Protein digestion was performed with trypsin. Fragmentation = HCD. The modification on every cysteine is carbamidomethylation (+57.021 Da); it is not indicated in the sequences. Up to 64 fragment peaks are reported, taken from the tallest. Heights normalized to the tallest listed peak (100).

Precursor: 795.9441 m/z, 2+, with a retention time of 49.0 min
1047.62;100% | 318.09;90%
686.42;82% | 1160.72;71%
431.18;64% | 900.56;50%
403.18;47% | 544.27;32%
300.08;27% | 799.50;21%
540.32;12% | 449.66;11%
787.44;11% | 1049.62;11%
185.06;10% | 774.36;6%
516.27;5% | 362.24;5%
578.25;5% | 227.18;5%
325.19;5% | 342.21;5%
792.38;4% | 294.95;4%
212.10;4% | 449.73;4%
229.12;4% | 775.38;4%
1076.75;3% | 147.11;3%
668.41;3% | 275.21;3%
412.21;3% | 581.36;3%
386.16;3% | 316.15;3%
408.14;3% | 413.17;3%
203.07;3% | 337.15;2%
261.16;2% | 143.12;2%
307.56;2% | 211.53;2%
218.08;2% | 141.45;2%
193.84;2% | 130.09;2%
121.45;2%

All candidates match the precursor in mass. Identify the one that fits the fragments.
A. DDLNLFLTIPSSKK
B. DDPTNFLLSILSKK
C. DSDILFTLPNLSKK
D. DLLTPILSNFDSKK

Choice C (DSDILFTLPNLSKK). Matches (b and y ions) = 3 for A, 3 for B, 13 for C and 5 for D.

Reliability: high
Peak labels: 147.11: y1, 275.21: y2, 362.24: y3, 686.42: y6, 799.50: y7, 900.56: y8, 1047.62: y9, 1160.72: y10, 203.07: b2, 318.09: b3, 431.18: b4, 544.27: b5, 792.38: b7, 130.09: y1-NH3, 668.41: y6-H2O, 185.06: b2-H2O, 300.08: b3-H2O, 413.17: b4-H2O, 774.36: b7-H2O, 403.18: a4, 516.27: a5, 787.44: precursor-NH3++, 212.10: internal PN, 227.18: internal IL, 229.12: internal DI, 261.16: internal LF, 316.15: internal SDI, 325.19: internal LPN, 342.21: internal DIL, 540.32: internal PNLSK